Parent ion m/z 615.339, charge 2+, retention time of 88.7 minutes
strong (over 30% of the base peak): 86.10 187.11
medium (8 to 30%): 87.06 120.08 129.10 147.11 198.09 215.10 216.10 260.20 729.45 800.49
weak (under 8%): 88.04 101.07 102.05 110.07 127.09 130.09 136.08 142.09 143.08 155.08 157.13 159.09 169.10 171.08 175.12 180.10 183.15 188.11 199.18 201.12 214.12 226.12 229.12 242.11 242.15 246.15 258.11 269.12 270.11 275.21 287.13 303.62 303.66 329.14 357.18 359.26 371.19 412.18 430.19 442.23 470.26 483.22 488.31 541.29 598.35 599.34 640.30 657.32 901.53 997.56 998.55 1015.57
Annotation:
  147.11 y1 +K
  260.20 y2 +L
  359.26 y3 +V
  488.31 y4 +E
  729.45 y6 +LQ
  800.49 y7 +A
  901.53 y8 +T
  1015.57 y9 +N
  215.10 b2 +DV
  329.14 b3 +N
  430.19 b4 +T
  129.10 y1-H2O
  130.09 y1-NH3
  598.35 y5-H2O
  599.34 y5-NH3
  997.56 y9-H2O
  998.55 y9-NH3
  412.18 b4-H2O
  483.22 b5-H2O
  88.04 a1
  187.11 a2
  198.09 internal NT-H2O
  201.12 internal EV-CO
  214.12 internal VN
  216.10 internal NT
  229.12 internal EV
  242.15 internal LQ
  258.11 internal QE
  269.12 internal NTA-H2O
  287.13 internal NTA
  357.18 internal QEV
  371.19 internal LQE
  442.23 internal ALQE
  470.26 internal LQEV
  86.10 immonium L/I
  87.06 immonium N
  101.07 immonium Q
  102.05 immonium E
First choice: DVNTALQEVLK
Probability: 0.99
Elemental formula: C53H92N14O19
Calculated mass: 1228.6663 Da
Share of listed intensity explained: 79%
Bonds covered: 8 of 10
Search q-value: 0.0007
Observed mass: 1228.663 Da
Specificity: one end was not made by the enzyme
Order not fixed by the main ion series: D1-V2, L6-Q7

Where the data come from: Organisms in this study: Caenorhabditis elegans and Homo sapiens. Proteins were digested with trypsin. Tandem mass spectra were obtained on Q Exactive HF by means of HCD fragmentation.